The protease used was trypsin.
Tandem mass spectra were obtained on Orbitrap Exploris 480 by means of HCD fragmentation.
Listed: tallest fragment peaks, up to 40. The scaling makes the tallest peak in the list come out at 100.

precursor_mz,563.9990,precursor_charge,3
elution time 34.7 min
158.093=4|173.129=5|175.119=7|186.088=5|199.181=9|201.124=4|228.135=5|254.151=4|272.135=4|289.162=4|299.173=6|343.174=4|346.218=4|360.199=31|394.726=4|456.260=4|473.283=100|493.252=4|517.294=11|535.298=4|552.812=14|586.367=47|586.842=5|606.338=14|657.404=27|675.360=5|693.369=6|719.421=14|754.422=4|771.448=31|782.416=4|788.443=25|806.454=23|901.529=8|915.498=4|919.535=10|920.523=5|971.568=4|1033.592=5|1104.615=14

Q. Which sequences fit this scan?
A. LLGHNALSLNAILANR
Confidence in the match: 0.99
Could also be: nothing close

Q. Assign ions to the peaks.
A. y4 (473.283); y5 (586.367); y7 (771.448); y3 (360.199); y6 (657.404); b8-H2O (788.443); b8 (806.454); b7 (719.421); b6 (606.338); b11^2 (552.812); b11 (1104.615); b10^2 (517.294); b9 (919.535); a2 (199.181); b9-H2O (901.529); y1 (175.119); int NAL (299.173); int LS-CO (173.129); int LN (228.135); int NA (186.088); b8-H2O^2 (394.726); int LS (201.124); y7-NH3 (754.422); y2 (289.162); y1-NH3 (158.093); y4-NH3 (456.260); y2-NH3 (272.135); b5 (535.298); y9 (971.568); y3-NH3 (343.174)

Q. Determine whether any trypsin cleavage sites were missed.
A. The peptide contains none.

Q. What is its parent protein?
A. Uridine phosphorylase (Celly_2926, F0RC79, Cellulophaga lytica), residues 248 to 263.

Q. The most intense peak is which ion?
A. The identity of the m/z 473.283 peak is y4: the last 4 residues (LANR), charge 1+.

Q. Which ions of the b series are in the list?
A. b5, b6, b7, b8, b9, b10 and b11.